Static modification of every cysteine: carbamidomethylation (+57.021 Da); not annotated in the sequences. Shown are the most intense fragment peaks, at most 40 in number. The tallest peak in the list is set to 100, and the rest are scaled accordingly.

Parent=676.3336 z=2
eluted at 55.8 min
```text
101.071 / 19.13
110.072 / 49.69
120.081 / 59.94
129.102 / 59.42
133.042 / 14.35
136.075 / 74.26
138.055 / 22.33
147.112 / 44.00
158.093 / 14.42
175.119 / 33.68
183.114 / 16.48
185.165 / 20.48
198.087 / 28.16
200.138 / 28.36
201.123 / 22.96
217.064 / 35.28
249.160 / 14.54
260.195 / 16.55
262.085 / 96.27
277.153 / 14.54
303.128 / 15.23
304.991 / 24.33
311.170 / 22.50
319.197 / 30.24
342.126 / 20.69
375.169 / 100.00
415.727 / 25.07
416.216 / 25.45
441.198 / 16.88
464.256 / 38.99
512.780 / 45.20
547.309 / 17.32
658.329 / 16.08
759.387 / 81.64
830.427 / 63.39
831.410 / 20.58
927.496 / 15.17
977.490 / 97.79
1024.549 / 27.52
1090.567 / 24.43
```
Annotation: 147.112 y1+; 319.197 y3+; 547.309 y5+; 759.387 y7+; 830.427 y8+; 977.490 y9+; 1090.567 y10+; 262.085 b2+; 375.169 b3+; 129.102 y1-H2O+; 200.138 y2-H2O+; 201.123 y2-NH3+; 198.087 b2-CH4SO+; 311.170 b3-CH4SO+; 342.126 int(PDE); 441.198 int(PDEV); 120.081 immonium F
Sequence: M[Oxidation]NIFAPDEVTAK
Est. probability: 99%
Also possible: none
Modifications: oxidation on M1
Molecular formula: C59H94N14O20S
Theoretical neutral mass: 1350.6490 Da
Matched intensity: 58%
Bond coverage: 7 of 11

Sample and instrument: The enzyme used for digestion was trypsin. Run on Q Exactive HF-X, fragmented with HCD.